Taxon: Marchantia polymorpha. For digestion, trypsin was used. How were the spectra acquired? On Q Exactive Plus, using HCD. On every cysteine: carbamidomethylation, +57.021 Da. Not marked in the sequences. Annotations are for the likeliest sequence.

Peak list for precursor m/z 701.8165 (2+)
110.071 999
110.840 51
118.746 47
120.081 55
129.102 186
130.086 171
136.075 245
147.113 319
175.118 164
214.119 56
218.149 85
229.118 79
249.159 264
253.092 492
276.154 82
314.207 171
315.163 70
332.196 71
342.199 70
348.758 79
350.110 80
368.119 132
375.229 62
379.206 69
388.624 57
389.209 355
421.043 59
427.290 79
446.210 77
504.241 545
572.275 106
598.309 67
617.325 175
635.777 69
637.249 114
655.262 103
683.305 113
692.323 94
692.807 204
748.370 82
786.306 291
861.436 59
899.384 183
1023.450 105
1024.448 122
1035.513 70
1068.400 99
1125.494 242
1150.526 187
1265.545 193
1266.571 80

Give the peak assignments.
147.113: y1 | 218.149: y2 | 332.196: y3 | 389.209: y4 | 504.241: y5 | 617.325: y6 | 748.370: y7 | 861.436: y8 | 1035.513: y10 | 1150.526: y11 | 1265.545: y12 | 253.092: b2 | 368.119: b3 | 655.262: b6 | 786.306: b7 | 899.384: b8 | 129.102: y1-H2O | 130.086: y1-NH3 | 315.163: y3-NH3 | 350.110: b3-H2O | 637.249: b6-H2O | 692.807: prec-H2O 2+ | 229.118: internal-LN[+0.9840] | 110.071: immonium H

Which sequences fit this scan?
HDDSSLMLN[+0.9840]GNAK
Certainty: confident, 98%